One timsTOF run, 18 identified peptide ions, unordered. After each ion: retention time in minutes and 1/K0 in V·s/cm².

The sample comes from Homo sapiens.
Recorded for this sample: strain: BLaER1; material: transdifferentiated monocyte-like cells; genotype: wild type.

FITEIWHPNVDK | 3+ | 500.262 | 59.9 min | 0.806
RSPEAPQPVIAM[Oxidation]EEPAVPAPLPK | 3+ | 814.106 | 59.1 min | 0.932
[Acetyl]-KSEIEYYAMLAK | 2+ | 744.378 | 62.8 min | 1.065
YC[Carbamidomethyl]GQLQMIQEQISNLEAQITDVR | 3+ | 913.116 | 94.6 min | 1.043
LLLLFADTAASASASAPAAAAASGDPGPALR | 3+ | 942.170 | 86.0 min | 1.235
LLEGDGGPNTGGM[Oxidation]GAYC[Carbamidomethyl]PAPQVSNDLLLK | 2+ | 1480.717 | 73.5 min | 1.398
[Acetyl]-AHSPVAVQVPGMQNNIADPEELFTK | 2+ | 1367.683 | 84.8 min | 1.354
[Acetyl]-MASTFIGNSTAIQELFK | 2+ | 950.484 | 91.2 min | 1.144
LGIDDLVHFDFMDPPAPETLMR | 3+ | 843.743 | 92.5 min | 0.938
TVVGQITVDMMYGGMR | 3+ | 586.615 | 80.1 min | 0.864
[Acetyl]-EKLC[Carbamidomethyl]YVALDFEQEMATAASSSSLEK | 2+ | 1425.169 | 91.3 min | 1.388
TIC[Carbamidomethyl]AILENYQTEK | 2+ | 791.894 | 61.4 min | 1.013
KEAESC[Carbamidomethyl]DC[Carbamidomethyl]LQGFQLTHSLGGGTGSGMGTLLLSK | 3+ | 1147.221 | 75.0 min | 1.068
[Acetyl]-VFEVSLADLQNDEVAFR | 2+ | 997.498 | 92.4 min | 1.147
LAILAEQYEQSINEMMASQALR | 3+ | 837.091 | 88.5 min | 1.066
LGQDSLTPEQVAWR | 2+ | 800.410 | 59.8 min | 1.032
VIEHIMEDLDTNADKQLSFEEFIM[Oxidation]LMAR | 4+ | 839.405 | 90.7 min | 0.915
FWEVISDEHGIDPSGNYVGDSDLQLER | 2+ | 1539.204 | 79.2 min | 1.428